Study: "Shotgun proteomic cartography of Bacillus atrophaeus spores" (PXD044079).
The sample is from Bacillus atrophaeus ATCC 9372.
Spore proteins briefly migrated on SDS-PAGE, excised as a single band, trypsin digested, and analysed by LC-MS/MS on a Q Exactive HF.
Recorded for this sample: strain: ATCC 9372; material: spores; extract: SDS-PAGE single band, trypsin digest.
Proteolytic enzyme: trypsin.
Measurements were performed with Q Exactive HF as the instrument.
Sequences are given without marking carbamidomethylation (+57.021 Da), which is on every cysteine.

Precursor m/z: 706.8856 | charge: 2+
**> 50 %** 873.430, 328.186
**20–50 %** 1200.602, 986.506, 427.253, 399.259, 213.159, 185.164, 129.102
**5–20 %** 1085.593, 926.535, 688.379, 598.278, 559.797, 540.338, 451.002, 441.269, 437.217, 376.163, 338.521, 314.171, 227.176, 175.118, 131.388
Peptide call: LVDVLPEENKEK
Match confidence: 0.90
Runners-up: none
Molecular formula: C62H105N15O22
Error: +0.6 ppm
Intensity explained: 82%
Bonds covered: 4 of 11
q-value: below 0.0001
Species: Bacillus atrophaeus
Order not shown by the fragments: L1-V2, P6-K12
Matched peaks:
y1-H2O: 129.102
a2: 185.164
b2: 213.159
VDV internal: 314.171
b3: 328.186
a4: 399.259
b4: 427.253
y7 2+: 437.217
b5: 540.338
PEENK internal: 598.278
y7: 873.430
y8: 986.506
y9: 1085.593
y10: 1200.602